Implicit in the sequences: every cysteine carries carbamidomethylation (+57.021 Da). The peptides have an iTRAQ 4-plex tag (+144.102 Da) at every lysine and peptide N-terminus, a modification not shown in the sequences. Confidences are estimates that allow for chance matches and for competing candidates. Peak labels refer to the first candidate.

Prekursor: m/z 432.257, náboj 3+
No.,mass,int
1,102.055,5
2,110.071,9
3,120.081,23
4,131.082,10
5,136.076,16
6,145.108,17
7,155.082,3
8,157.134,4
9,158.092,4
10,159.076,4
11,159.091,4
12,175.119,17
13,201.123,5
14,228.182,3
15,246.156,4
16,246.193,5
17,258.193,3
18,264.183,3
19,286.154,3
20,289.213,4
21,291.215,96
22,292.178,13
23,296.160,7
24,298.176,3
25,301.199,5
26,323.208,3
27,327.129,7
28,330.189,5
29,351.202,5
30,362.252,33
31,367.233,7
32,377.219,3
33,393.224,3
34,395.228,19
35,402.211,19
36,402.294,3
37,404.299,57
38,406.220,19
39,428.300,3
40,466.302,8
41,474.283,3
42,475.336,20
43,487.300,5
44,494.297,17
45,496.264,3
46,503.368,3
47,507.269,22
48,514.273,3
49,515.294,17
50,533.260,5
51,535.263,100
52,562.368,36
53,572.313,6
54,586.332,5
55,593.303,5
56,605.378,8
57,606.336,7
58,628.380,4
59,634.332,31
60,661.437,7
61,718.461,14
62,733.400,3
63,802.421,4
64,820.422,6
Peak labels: [(291.215, "y1"), (404.299, "y2"), (475.336, "y3"), (562.368, "y4"), (661.437, "y5"), (292.178, "b1"), (406.220, "b2"), (535.263, "b3"), (634.332, "b4"), (733.400, "b5"), (802.421, "b6-H2O"), (264.183, "a1"), (507.269, "a3"), (606.336, "a4"), (131.082, "internal SA-CO"), (159.076, "internal SA"), (102.055, "imm(E)"), (120.081, "imm(F)"), (145.108, "whole tag")]
Sequences that fit:
1. FNEVVSALK - 0.99
Modifications: only the fixed ones | Formula: C54[13C]6H99N13[15N]2O16 | Theoretical neutral mass: 1293.7536 Da | Protein match: Unconventional myosin-VI (Myo6, Q64331) | Protein positions: 853-861 | Residues the ladder does not order: none

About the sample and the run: The sample is from Mus musculus. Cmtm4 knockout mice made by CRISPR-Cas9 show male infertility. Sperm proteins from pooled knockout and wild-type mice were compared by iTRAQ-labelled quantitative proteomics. Recorded for this sample: material: sperm; itraq mix: Cmtm4 knockout and wild type. The peptides come from proteins digested with trypsin. Instrument = Q Exactive.